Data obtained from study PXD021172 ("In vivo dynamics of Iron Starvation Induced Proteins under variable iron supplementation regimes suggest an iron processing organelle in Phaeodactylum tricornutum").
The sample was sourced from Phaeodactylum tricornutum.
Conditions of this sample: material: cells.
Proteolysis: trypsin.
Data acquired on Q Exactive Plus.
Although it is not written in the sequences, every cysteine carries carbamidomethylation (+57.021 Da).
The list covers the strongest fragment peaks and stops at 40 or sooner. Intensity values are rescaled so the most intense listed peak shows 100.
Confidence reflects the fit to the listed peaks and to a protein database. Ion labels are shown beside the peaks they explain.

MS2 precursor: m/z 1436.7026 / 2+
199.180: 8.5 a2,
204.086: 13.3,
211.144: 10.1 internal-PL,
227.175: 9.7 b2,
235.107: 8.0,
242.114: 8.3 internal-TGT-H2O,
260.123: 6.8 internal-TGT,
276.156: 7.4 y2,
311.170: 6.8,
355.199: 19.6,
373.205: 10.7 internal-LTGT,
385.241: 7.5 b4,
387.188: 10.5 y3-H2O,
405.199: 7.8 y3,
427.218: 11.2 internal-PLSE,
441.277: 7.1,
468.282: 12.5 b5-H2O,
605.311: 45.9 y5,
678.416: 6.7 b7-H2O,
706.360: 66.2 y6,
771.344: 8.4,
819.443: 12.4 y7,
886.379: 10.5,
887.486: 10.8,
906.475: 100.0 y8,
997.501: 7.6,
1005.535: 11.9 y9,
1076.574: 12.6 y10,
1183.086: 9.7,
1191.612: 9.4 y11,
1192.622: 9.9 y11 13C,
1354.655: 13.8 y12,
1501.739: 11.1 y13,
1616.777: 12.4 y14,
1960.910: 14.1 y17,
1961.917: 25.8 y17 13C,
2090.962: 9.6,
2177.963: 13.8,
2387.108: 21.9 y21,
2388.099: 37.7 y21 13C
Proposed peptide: LLTGTPLSESEQDFYDAVSITSLEEK
ID confidence: high, 99%
Modified residues: none
Error: -0.2 ppm
Explained intensity: 81%
Bonds covered: 16 of 25
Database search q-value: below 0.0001
Taxon: Phaeodactylum tricornutum
Observed mass: 2871.391 Da